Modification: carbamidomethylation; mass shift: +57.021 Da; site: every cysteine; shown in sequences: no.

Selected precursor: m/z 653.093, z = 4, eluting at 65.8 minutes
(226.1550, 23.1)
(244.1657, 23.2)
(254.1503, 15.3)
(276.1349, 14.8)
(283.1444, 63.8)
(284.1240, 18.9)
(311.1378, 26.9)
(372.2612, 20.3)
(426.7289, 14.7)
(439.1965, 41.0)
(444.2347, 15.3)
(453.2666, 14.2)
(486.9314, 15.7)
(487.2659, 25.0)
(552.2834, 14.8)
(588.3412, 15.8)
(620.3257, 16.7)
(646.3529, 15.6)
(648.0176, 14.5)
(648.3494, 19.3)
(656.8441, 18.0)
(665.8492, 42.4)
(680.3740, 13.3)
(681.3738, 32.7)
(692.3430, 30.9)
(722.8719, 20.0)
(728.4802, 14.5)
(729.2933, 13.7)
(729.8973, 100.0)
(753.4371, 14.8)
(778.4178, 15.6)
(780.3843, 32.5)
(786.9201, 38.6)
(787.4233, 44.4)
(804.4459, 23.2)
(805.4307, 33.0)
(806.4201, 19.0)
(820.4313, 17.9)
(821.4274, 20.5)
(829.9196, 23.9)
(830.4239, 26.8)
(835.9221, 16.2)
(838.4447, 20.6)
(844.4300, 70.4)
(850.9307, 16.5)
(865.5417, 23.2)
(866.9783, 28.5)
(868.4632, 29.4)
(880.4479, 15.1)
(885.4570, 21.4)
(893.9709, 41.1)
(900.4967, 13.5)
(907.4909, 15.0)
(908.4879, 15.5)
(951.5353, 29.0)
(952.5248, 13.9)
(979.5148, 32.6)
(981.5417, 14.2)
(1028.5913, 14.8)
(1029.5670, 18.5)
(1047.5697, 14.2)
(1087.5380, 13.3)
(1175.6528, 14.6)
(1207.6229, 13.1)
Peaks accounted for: 372.2612 y(3); 728.4802 y(6); 865.5417 y(7); 1028.5913 y(8); 1175.6528 y(9); 588.3412 y(9)^2; 681.3738 y(11)^2; 729.8973 y(12)^2; 486.9314 y(12)^3; 786.9201 y(13)^2; 844.4300 y(14)^2; 893.9709 y(15)^2; 311.1378 b(2); 439.1965 b(3); 552.2834 b(4); 778.4178 y(13)-NH3^2; 835.9221 y(14)-NH3^2; 885.4570 y(15)-NH3^2; 692.3430 b(6)-H2O; 805.4307 b(7)-H2O; 806.4201 b(7)-NH3; 283.1444 a(2); 226.1550 PK internal; 276.1349 FQ internal; 284.1240 PAD internal; 487.2659 y(12)^3 isotope; 787.4233 y(13)^2 isotope
Suggested sequence: YFQIGTIVDNPADFYHSRIPKK
Estimated confidence: 99%
Runners-up: n/a
Modifications: none
Theoretical neutral mass: 2608.3438 Da
Cleavages seen: 13 of 21
Organism: Homo sapiens
Residues whose order the peaks leave open: Y1-F2, G5-I7, A12-D13, S17-I19, P20-K22

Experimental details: Origin (species): Homo sapiens. Recorded for this sample: strain: U2OS; treatment: untreated; time: 0 h; extract: His10-SUMO-2 conjugate purification (denaturing). The digesting enzyme was trypsin. The spectra were recorded with HCD fragmentation.